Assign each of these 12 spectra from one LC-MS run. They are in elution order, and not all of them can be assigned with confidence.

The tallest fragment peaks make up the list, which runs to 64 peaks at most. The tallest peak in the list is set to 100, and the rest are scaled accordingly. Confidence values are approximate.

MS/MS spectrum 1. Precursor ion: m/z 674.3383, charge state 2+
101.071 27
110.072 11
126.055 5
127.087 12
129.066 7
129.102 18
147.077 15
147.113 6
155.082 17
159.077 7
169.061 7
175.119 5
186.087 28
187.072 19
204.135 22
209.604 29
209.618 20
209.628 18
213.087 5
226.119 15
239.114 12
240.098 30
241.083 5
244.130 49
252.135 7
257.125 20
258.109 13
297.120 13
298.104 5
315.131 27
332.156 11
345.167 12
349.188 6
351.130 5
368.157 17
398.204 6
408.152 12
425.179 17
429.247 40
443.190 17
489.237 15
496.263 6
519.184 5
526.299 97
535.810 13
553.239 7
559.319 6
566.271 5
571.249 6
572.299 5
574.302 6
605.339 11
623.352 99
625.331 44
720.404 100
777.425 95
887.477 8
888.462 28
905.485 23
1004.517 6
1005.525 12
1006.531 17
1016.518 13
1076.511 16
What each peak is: y_1 +K (147.113), y_2 +G (204.135), y_4 +PQ (429.247), y_5 +P (526.299), y_6 +P (623.352), y_7 +P (720.404), y_8 +G (777.425), y_9 +Q (905.485), b_2 +GQ (186.087), b_3 +Q(deam) (315.131), b_4 +Q (443.190), b_5 +Q (571.249), y_1-H2O (129.102), y_9-NH3 (888.462), y_10-NH3 (1016.518), b_2-NH3 (169.061), b_3-H2O (297.120), b_3-NH3 (298.104), b_4-H2O (425.179), b_5-H2O (553.239), internal-GP-CO (127.087), internal-GP (155.082), internal-PQ (226.119), internal-GPP (252.135), internal-QQ (257.125), internal-QQ(deam) (258.109), internal-GPPP (349.188), internal-PPPPQG (574.302), imm Q (101.071)
Possible peptides:
1. GQQ(deam)QQGPPPPQGK (prob. 55%)
2. GQ(deam)QQQGPPPPQGK (prob. 45%)
The fragments leave the site open.
Taxon: Homo sapiens

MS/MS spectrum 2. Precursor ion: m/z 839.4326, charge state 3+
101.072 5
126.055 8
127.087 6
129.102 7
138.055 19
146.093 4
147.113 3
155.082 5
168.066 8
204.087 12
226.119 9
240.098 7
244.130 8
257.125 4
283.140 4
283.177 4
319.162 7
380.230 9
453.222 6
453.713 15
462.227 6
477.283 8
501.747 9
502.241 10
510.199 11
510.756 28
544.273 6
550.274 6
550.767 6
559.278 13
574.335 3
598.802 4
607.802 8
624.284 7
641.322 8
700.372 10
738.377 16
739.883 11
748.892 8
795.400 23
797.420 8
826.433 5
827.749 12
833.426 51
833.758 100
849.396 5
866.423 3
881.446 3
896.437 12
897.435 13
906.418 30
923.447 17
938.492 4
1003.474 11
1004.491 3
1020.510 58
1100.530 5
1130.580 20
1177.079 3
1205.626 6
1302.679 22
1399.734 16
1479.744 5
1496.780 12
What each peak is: y_1 +K (147.113), y_3 +GD (319.162), y_5 +PQ (544.273), y_8 +GPP (795.400), y_12 (1205.626), y_13 +P (1302.679), y_14 +P (1399.734), y_14 2+ (700.372), y_23 2+ (1130.580), b_2 +QQ (257.125), b_6 (641.322), b_7 +P (738.377), b_8 +Q (866.423), b_9 +G (923.447), b_9 2+ (462.227), b_10 +P (1020.510), b_10 2+ (510.756), b_11 2+ +P (559.278), b_12 2+ +P (607.802), b_15 +PGK (1496.780), b_15 2+ (748.892), b_16 2+ +P (797.420), b_19 2+ +QGP (938.492), y_1-H2O (129.102), y_2-H2O (244.130), b_2-NH3 (240.098), b_6-NH3 (624.284), b_8-NH3 (849.396), b_9-NH3 (906.418), b_9-H2O 2+ (453.222), b_9-NH3 2+ (453.713), b_10-NH3 (1003.474), b_10-H2O 2+ (501.747), b_10-NH3 2+ (502.241), b_11-NH3 (1100.530), b_11-H2O 2+ (550.274), b_11-NH3 2+ (550.767), b_12-H2O 2+ (598.802), b_15-NH3 (1479.744), b_15-H2O 2+ (739.883), b_18-NH3 2+ (881.446), b_24-NH3 2+ (1177.079), a_1 (101.072), prec-H2O 3+ (833.426), prec-NH3 3+ (833.758), internal-GP-CO (127.087), internal-GP (155.082), internal-PQ (226.119), internal-PQG (283.140), internal-PGK (283.177), internal-PPGK (380.230), internal-PPPGK (477.283), internal-PPPPGK (574.335)
Possible peptides:
1. QQGGNRPQGPPPPGKPQGPPPQGDK (prob. 99%)
Calculated monoisotopic mass: 2515.2680 Da
Backbone bonds with an ion: 16 of 24
Taxon: Homo sapiens
Residues whose order the peaks leave open: G3-R6, G14-K15, G18-P19, P21-Q22, G23-D24

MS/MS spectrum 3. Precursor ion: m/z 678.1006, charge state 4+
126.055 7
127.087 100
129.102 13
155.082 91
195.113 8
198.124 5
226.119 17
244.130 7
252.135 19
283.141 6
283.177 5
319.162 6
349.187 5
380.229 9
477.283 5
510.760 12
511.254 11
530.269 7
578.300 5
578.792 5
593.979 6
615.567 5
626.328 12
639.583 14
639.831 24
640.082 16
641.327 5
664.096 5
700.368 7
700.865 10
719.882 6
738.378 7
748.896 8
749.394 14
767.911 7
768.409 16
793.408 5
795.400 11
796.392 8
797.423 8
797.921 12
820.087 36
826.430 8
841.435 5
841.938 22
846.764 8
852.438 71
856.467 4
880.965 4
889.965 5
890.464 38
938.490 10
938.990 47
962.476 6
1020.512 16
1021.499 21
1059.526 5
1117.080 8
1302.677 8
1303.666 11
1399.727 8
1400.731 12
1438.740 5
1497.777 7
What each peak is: y_3 +GDK (319.162), y_6 +PPQ (641.327), y_7 +P (738.378), y_8 +G (795.400), y_10 +PQ (1020.512), y_10 2+ (510.760), y_13 +PGK (1302.677), y_14 +P (1399.727), y_14 2+ (700.368), y_15 2+ +P (748.896), y_16 2+ +P (797.423), y_18 2+ +QG (889.965), y_19 2+ +P (938.490), y_23 2+ (1117.080), y_25 3+ +PQ (820.087), y_26 3+ +P (852.438), y_26 4+ (639.583), b_2 +GP (155.082), b_3 +P (252.135), b_4 +P (349.187), b_11 (1059.526), b_11 2+ (530.269), y_1-H2O (129.102), y_2-H2O (244.130), y_18-H2O 2+ (880.965), a_2 (127.087), internal-PP (195.113), internal-PQ-CO (198.124), internal-PQ (226.119), internal-PQG (283.141), internal-PGK (283.177), internal-PPGK (380.229), internal-PPPGK (477.283), y_26 4+ isotope (639.831), y_26 4+ 2nd isotope (640.082), y_14 2+ isotope (700.865), y_16 2+ isotope (797.921), y_14 isotope (1400.731)
Possible peptides:
1. GPPPQGGN(deam)KPQGPPPPGKPQGPPPQGDK (prob. 45%)
2. GPPPQGGNKPQGPPPPGKPQ(deam)GPPPQGDK (prob. 30%)
3. GPPPQGGNKPQ(deam)GPPPPGKPQGPPPQGDK (prob. 15%)
4. GPPPQ(deam)GGNKPQGPPPPGKPQGPPPQGDK (prob. 10%)
The fragments leave the site open.

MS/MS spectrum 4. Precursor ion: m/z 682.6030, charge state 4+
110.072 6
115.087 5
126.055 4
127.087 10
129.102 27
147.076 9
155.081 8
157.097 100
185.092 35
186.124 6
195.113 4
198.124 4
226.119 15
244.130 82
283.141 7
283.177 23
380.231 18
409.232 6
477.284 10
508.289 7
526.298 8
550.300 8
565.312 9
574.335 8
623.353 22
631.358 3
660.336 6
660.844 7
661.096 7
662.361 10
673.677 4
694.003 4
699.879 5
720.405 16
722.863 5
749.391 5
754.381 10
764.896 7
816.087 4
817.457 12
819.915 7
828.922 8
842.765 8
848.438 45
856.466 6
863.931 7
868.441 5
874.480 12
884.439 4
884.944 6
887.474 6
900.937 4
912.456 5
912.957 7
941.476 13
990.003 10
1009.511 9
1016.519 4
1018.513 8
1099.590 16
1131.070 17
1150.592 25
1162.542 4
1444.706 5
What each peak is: y_1 +Q (147.076), y_2 +P (244.130), y_5 +PGK (526.298), y_6 +P (623.353), y_7 +P (720.405), y_8 +P (817.457), y_8 2+ (409.232), y_9 +G (874.480), y_11 +PQ (1099.590), y_11 2+ (550.300), y_14 2+ +GNK (699.879), y_16 2+ +Q(deam)E (828.922), y_18 2+ +PQ (941.476), y_19 2+ +P (990.003), y_19 3+ (660.336), y_20 2+ +G (1018.513), y_22 2+ +PQ (1131.070), y_22 3+ (754.381), y_24 3+ +GK (816.087), y_25 3+ +P (848.438), y_26 4+ +P (660.844), b_2 +SP (185.092), b_8 (749.391), y_2-H2O (226.119), y_16-H2O 2+ (819.915), y_17-NH3 2+ (884.439), y_20-H2O 2+ (1009.511), a_2 (157.097), internal-PG-CO (127.087), internal-PG (155.081), internal-GK (186.124), internal-PP (195.113), internal-PQG (283.141), internal-PGK (283.177), internal-PPGK (380.231), internal-PPGKP (477.284), internal-PGKPQ (508.289), internal-PGKPQG (565.312), internal-PPPPGK (574.335), y_26 4+ isotope (661.096), y_17-NH3 2+ isotope (884.944)
Possible peptides:
1. SPPGKPQGPPQQ(deam)EGNKPQGPPPPGKPQ (prob. 65%)
2. SPPGKPQGPPQQEGN(deam)KPQGPPPPGKPQ (prob. 25%)
3. SPPGKPQGPPQ(deam)QEGNKPQGPPPPGKPQ (prob. 10%)
The fragments leave the site open.
Taxon: Homo sapiens

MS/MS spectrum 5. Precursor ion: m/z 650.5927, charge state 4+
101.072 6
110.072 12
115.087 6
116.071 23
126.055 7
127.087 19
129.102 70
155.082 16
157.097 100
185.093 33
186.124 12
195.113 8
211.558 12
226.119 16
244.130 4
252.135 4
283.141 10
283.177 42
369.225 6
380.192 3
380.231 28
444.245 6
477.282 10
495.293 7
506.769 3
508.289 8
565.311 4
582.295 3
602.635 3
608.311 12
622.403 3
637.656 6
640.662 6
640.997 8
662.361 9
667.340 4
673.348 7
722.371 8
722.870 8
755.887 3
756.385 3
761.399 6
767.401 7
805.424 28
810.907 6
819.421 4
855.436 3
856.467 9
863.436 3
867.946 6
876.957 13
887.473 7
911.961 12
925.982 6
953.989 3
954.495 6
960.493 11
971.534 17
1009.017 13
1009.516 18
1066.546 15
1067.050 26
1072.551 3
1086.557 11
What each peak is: y_1 +P (116.071), y_5 (495.293), y_10 (971.534), y_17 2+ (876.957), y_19 2+ +GP (953.989), y_21 2+ +PQ (1066.546), y_24 3+ +PGK (805.424), b_2 +SP (185.093), y_3-H2O (283.177), y_4-H2O (380.231), y_10-NH3 (954.495), y_15-NH3 2+ (755.887), y_16-H2O 2+ (819.421), y_17-H2O 2+ (867.946), y_20-H2O 2+ (1009.017), y_20-NH3 2+ (1009.516), a_2 (157.097), internal-PPG (252.135), internal-PQG (283.141), internal-PQGP (380.192), internal-PPGKP (477.282), internal-PGKPQ (508.289), internal-PGKPQG (565.311), imm Q (101.072), y_15-NH3 2+ isotope (756.385), y_21 2+ isotope (1067.050)
Possible peptides:
1. SPPGKPQGPPQQEGNKPQGPPPPGKP with an M+1 precursor (prob. 85%)
Calculated monoisotopic mass: 2597.3350 Da
Backbone bonds with an ion: 7 of 25
Taxon: Homo sapiens
Residues whose order the peaks leave open: S1-P2, P3-K5, P6-Q7, G8-P9, P10-K16, P17-P21, P22-K25

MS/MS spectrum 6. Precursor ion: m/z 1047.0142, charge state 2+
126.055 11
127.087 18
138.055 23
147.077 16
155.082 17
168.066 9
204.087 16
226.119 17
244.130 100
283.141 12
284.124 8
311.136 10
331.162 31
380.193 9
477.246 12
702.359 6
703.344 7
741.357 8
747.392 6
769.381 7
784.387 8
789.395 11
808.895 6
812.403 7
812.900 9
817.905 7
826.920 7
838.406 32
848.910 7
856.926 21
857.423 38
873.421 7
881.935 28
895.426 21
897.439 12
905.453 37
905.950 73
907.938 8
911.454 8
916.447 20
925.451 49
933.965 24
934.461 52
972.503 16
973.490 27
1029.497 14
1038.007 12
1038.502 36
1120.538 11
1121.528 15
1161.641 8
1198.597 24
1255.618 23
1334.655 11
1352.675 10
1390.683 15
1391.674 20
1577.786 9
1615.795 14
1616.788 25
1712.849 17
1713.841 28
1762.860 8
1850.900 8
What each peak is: y_1 +Q (147.077), y_2 +P (244.130), y_3 +S (331.162), y_7 (741.357), y_8 +P (838.406), y_9 +G (895.426), y_11 +PQ(deam) (1121.528), y_13 +GR (1334.655), y_14 +G (1391.674), y_16 +PQ (1616.788), y_16 2+ (808.895), y_17 +P (1713.841), y_17 2+ (857.423), y_18 2+ +P (905.950), y_19 2+ +G (934.461), b_2 +PQ (226.119), b_3 +G (283.141), b_4 +P (380.193), b_5 +P (477.246), b_7 +PQ (702.359), b_10 +GGR (972.503), b_12 +PQ(deam) (1198.597), b_13 +G (1255.618), b_14 +P (1352.675), b_16 +PQ (1577.786), b_16 2+ (789.395), b_17 2+ +G (817.905), b_18 +Q (1762.860), b_18 2+ (881.935), b_19 2+ +S (925.451), y_17-NH3 2+ (848.910), y_18-NH3 2+ (897.439), b_18-NH3 2+ (873.421), b_19-H2O 2+ (916.447), prec-H2O 2+ (1038.007), prec-NH3 2+ (1038.502), internal-GP-CO (127.087), internal-GP (155.082), internal-PQ(deam)G (284.124)
Possible peptides:
1. PQGPPPQGGRPQ(deam)GPPQGQSPQ (prob. 80%)
2. PQGPPPQ(deam)GGRPQGPPQGQSPQ (prob. 15%)
The fragments leave the site open.
Taxon: Homo sapiens

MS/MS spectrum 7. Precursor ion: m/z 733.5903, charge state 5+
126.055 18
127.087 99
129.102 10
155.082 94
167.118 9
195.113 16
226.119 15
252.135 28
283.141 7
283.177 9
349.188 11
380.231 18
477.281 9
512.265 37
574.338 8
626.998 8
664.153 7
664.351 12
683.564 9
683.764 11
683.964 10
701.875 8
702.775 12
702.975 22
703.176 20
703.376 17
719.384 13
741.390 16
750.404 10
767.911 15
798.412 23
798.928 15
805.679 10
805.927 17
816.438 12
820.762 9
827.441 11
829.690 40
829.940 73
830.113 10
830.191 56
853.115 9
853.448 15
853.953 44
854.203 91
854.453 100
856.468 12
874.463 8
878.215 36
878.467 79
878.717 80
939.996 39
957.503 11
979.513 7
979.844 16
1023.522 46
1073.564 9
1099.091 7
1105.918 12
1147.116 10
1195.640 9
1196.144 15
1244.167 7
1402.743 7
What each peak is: y_8 (741.390), y_9 +G (798.412), y_11 +PQ (1023.522), y_11 2+ (512.265), y_15 (1402.743), y_15 2+ (701.875), y_16 2+ +P (750.404), y_17 2+ +P (798.928), y_18 2+ +G (827.441), y_20 2+ +PQ (939.996), y_20 3+ (626.998), y_26 3+ (820.762), y_27 3+ +P (853.115), y_31 3+ (979.513), y_34 3+ +PGK (1073.564), y_35 3+ +P (1105.918), y_37 5+ +PP (702.775), b_2 +GP (155.082), b_3 +P (252.135), b_4 +P (349.188), y_1-H2O (129.102), a_2 (127.087), internal-PQG (283.141), internal-PGK (283.177), internal-PPGK (380.231), internal-PPPGK (477.281), internal-PPPPGK (574.338), y_37 5+ isotope (702.975), y_37 5+ 2nd isotope (703.176), y_37 5+ 3rd isotope (703.376), y_27 3+ isotope (853.448), y_31 3+ isotope (979.844)
Possible peptides:
1. GPPPPPGKPQGPPPQGGNKPQGPPPPGKPQGPPAQGGSK (prob. 90%)
Calculated monoisotopic mass: 3662.9070 Da
Backbone bonds with an ion: 15 of 38
Taxon: Homo sapiens
Residues whose order the peaks leave open: G1-P2, P6-K8, P9-P12, P14-K19, P20-Q21, P25-K28, P29-Q30, P32-K39

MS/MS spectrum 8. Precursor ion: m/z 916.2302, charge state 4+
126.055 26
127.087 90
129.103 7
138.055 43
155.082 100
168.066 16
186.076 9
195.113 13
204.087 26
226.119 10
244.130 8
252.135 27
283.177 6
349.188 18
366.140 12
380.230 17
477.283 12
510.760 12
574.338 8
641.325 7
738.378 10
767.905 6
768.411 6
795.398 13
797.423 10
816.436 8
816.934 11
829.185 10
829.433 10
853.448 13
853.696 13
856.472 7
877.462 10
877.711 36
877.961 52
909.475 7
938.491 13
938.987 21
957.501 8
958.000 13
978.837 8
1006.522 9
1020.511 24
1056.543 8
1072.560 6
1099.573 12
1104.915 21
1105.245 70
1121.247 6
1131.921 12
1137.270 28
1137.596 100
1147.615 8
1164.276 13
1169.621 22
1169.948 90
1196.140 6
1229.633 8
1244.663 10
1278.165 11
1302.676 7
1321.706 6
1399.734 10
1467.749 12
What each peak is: y_6 (641.325), y_7 +P (738.378), y_8 +G (795.398), y_10 +PQ (1020.511), y_10 2+ (510.760), y_13 +PGK (1302.676), y_14 +P (1399.734), y_16 2+ +PP (797.423), y_19 2+ +PQG (938.491), y_25 2+ (1229.633), y_26 2+ +P (1278.165), y_30 2+ (1467.749), y_30 3+ (978.837), y_34 3+ (1105.245), y_35 3+ +P (1137.596), y_35 4+ (853.448), y_36 3+ +P (1169.948), y_36 4+ (877.711), b_2 +GP (155.082), b_3 +P (252.135), b_4 +P (349.188), b_21 2+ (1006.522), b_28 2+ (1321.706), b_34 3+ (1072.560), y_1-H2O (129.103), y_2-H2O (244.130), y_17-H2O 2+ (816.934), a_2 (127.087), internal-PP (195.113), internal-PQ (226.119), internal-PGK (283.177), internal-PPGK (380.230), internal-PPPGK (477.283), internal-PPPPGK (574.338), y_35 4+ isotope (853.696), y_36 4+ isotope (877.961), y_19 2+ isotope (938.987)
Possible peptides:
1. GPPPPPGKPQGPPPQGGN(deam)KPQGPPPPGKPQGPPPQGDK (prob. 35%)
2. GPPPPPGKPQGPPPQ(deam)GGNKPQGPPPPGKPQGPPPQGDK (prob. 25%)
3. GPPPPPGKPQGPPPQGGNKPQ(deam)GPPPPGKPQGPPPQGDK (prob. 20%)
4. GPPPPPGKPQ(deam)GPPPQGGNKPQGPPPPGKPQGPPPQGDK (prob. 5%)
The fragments leave the site open.

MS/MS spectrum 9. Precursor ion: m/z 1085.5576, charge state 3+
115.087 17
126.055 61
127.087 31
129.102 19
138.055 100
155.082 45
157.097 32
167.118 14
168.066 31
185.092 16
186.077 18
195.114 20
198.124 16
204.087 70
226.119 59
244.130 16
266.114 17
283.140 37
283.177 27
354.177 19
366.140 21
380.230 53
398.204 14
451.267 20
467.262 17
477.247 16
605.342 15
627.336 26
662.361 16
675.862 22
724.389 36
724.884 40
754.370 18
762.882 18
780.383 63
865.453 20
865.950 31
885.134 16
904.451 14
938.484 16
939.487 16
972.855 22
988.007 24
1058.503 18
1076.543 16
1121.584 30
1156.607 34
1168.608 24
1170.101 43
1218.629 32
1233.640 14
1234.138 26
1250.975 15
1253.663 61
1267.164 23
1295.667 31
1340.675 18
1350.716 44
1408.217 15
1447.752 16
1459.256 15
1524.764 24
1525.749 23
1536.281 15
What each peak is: y_4 (398.204), y_12 (1156.607), y_13 +P (1253.663), y_13 2+ (627.336), y_14 +P (1350.716), y_14 2+ (675.862), y_15 2+ +P (724.389), y_18 2+ +PQG (865.453), b_2 +SP (185.092), b_5 +PGK (467.262), b_12 (1168.608), b_16 (1524.764), b_16 2+ (762.882), y_3-H2O (283.140), b_16-NH3 2+ (754.370), a_2 (157.097), internal-PGK (283.177), internal-QPQ (354.177), internal-PPGK (380.230), internal-PQGPP (477.247), internal-PPGKPQ (605.342), y_18 2+ isotope (865.950)
Possible peptides:
1. SPPGKPQGPPPQGGNQPQGPPPPPGKPQGPPPQG with an M+1 precursor (prob. 80%)
2. SPPGKPQGPPPQGGNQPQ(deam)GPPPPPGKPQGPPPQG (prob. 5%)

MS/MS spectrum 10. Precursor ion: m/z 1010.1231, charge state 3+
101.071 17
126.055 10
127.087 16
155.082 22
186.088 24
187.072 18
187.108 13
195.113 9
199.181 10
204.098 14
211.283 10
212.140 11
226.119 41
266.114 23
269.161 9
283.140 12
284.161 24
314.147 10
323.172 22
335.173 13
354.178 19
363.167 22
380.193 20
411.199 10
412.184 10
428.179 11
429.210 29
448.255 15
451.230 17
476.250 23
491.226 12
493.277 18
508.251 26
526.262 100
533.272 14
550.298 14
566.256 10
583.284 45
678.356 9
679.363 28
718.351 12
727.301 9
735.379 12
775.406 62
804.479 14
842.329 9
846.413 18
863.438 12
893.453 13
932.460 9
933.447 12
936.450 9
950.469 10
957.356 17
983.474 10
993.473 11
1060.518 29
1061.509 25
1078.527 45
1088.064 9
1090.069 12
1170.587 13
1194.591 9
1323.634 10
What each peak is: y_2 +QG (204.098), y_4 +PQ (429.210), y_5 +P (526.262), y_6 +G (583.284), y_9 +PQQ (936.450), y_10 +G (993.473), b_2 +QG (186.088), b_3 +P (283.140), b_4 +P (380.193), b_5 +L (493.277), b_6 +G (550.298), b_8 +GQ (735.379), b_9 +Q (863.438), b_10 +S (950.469), b_11 +Q (1078.527), y_2-NH3 (187.072), y_3-H2O (314.147), y_4-H2O (411.199), y_4-NH3 (412.184), y_6-NH3 (566.256), b_3-NH3 (266.114), b_4-NH3 (363.167), b_5-NH3 (476.250), b_6-NH3 (533.272), b_8-NH3 (718.351), b_9-NH3 (846.413), b_10-H2O (932.460), b_10-NH3 (933.447), b_11-H2O (1060.518), b_11-NH3 (1061.509), a_1 (101.071), internal-GP-CO (127.087), internal-GP (155.082), internal-PP (195.113), internal-QP (226.119), internal-PPQ (323.172), internal-PQQ (354.178), internal-PSAGD (428.179), internal-PPQQ (451.230), internal-PQQGP (508.251)
Possible peptides:
1. QGPPLGGQQSQPSAGDGNQDDGPQQGPPQQG with an M+1 precursor (prob. 90%)
Calculated monoisotopic mass: 3026.3350 Da
Backbone bonds with an ion: 15 of 30
Residues whose order the peaks leave open: Q1-G2, G7-Q8, P12-D21, P23-Q25, P28-Q29, Q30-G31

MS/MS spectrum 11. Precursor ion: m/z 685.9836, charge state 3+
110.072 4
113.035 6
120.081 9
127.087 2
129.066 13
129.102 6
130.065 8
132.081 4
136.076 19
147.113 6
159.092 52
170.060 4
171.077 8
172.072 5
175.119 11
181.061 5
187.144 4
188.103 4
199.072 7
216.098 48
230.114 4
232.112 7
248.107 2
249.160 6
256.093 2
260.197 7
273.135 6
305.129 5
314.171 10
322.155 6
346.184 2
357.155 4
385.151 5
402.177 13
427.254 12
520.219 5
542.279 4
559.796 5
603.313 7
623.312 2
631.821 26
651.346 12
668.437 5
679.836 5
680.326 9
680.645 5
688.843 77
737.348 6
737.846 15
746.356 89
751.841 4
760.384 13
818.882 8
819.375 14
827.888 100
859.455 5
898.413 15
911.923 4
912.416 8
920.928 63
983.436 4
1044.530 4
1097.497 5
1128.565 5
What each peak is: y_1 +R (175.119), y_3 +GN (346.184), y_10 2+ (559.796), y_11 2+ +S (603.313), y_12 2+ +G (631.821), y_13 2+ +N (688.843), y_14 2+ +D (746.356), y_15 2+ +Y (827.888), y_16 2+ +W (920.928), b_2 +TN (216.098), b_3 +W (402.177), y_5-NH3 (542.279), y_7-NH3 (760.384), y_8-NH3 (859.455), y_12-NH3 2+ (623.312), y_13-H2O 2+ (679.836), y_13-NH3 2+ (680.326), y_14-H2O 2+ (737.348), y_14-NH3 2+ (737.846), y_15-H2O 2+ (818.882), y_15-NH3 2+ (819.375), y_16-H2O 2+ (911.923), y_16-NH3 2+ (912.416), b_2-NH3 (199.072), b_3-NH3 (385.151), a_2 (188.103), internal-NG (172.072), imm F (120.081), imm Y (136.076), imm W (159.092)
Possible peptides:
1. TNWYDNGSNQVAFGRGNR (prob. 99%)
Calculated monoisotopic mass: 2054.9307 Da
Backbone bonds with an ion: 9 of 17
Residues whose order the peaks leave open: T1-N2, N9-R15, G16-N17

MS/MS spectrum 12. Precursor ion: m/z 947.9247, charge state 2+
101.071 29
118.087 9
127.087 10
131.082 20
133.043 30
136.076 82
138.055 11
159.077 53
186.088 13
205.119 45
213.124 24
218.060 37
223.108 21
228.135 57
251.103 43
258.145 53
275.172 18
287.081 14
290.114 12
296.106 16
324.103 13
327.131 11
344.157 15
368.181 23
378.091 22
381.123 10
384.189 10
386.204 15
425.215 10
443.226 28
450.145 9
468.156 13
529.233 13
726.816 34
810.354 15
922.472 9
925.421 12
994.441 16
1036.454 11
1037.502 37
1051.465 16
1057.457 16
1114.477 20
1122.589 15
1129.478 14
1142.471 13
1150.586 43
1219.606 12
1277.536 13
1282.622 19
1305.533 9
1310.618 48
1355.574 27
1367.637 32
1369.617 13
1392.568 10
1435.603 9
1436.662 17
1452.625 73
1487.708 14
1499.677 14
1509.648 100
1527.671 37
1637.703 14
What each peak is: y_1 +V (118.087), y_2 +S (205.119), y_3 +Y (368.181), y_9 (1129.478), y_11 +PE (1355.574), y_12 +P (1452.625), y_12 2+ (726.816), y_13 +G (1509.648), y_14 +Q (1637.703), b_2 +SA (159.077), b_3 +V (258.145), b_4 +Q (386.204), b_5 +G (443.226), b_9 (922.472), b_10 +D (1037.502), b_11 +L (1150.586), b_12 +C(cam) (1310.618), b_13 +G (1367.637), b_14 +C(cam) (1527.671), y_12-NH3 (1435.603), y_14-H2O 2+ (810.354), b_5-H2O (425.215), a_2 (131.082), a_11 (1122.589), a_12 (1282.622), a_14 (1499.677), internal-QG (186.088), internal-C(cam)G (218.060), internal-YS-CO (223.108), internal-VQ (228.135), internal-YS (251.103), internal-C(cam)Y-CO (296.106), internal-C(cam)Y (324.103), internal-C(cam)GC(cam) (378.091), internal-GC(cam)Y (381.123), internal-GC(cam)YS (468.156), imm Q (101.071), imm C(cam) (133.043), imm Y (136.076)
Possible peptides:
1. SAVQGPPERDLC(cam)GC(cam)YSV (prob. 99%)
Calculated monoisotopic mass: 1893.8349 Da
Backbone bonds with an ion: 14 of 16
Residues whose order the peaks leave open: S1-A2, P7-E8

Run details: Organism(s): Homo sapiens. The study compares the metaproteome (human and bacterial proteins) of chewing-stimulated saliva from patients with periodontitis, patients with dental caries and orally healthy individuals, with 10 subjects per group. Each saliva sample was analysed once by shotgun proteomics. Sample conditions: material: stimulated saliva; extract: LysC and trypsin digest; method: nano-LC C18 reversed phase, Q Exactive HF, top12 DDA HCD. Spectra were acquired by HCD fragmentation.